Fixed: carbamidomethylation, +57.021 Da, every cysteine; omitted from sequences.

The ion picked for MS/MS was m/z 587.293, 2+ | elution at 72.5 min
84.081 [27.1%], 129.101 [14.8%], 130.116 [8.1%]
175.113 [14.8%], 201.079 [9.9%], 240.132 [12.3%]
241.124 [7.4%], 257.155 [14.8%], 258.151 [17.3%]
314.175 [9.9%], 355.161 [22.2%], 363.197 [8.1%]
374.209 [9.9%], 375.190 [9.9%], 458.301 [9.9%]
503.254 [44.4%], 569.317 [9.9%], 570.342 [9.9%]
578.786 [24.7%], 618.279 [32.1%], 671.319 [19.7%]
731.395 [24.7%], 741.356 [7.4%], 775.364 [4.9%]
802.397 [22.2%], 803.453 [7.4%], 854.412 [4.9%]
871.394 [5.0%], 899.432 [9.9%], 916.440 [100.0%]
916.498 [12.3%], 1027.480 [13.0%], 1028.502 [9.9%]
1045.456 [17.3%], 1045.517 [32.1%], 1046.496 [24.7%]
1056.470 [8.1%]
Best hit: KENAIDEQAR
Certainty: near certain
Chemical formula: C47H80N16O19; Calculated monoisotopic mass: 1172.5786 Da; Precursor neutral mass: 1172.571 Da; Order not shown by the fragments: K1-E2, A4-I5, Q8-R10
Marked peaks:
84.081 [27.1%] immonium K-NH3, 129.101 [14.8%] unknown, 130.116 [8.1%] unknown
175.113 [14.8%] unknown, 201.079 [9.9%] unknown, 240.132 [12.3%] b2-H2O
241.124 [7.4%] unknown, 257.155 [14.8%] unknown, 258.151 [17.3%] unknown
314.175 [9.9%] unknown, 355.161 [22.2%] b3-NH3, 363.197 [8.1%] unknown
374.209 [9.9%] y3, 375.190 [9.9%] unknown, 458.301 [9.9%] unknown
503.254 [44.4%] y4, 569.317 [9.9%] unknown, 570.342 [9.9%] unknown
578.786 [24.7%] prec-NH3^2+, 618.279 [32.1%] y5, 671.319 [19.7%] unknown
731.395 [24.7%] unknown, 741.356 [7.4%] unknown, 775.364 [4.9%] unknown
802.397 [22.2%] y7, 803.453 [7.4%] unknown, 854.412 [4.9%] unknown
871.394 [5.0%] unknown, 899.432 [9.9%] unknown, 916.440 [100.0%] y8
916.498 [12.3%] unknown, 1027.480 [13.0%] y9-H2O, 1028.502 [9.9%] unknown
1045.456 [17.3%] unknown, 1045.517 [32.1%] unknown, 1046.496 [24.7%] unknown
1056.470 [8.1%] unknown

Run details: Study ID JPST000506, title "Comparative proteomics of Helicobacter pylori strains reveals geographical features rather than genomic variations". Sample conditions: organism: Helicobacter pylori. Proteolysis was carried out with trypsin.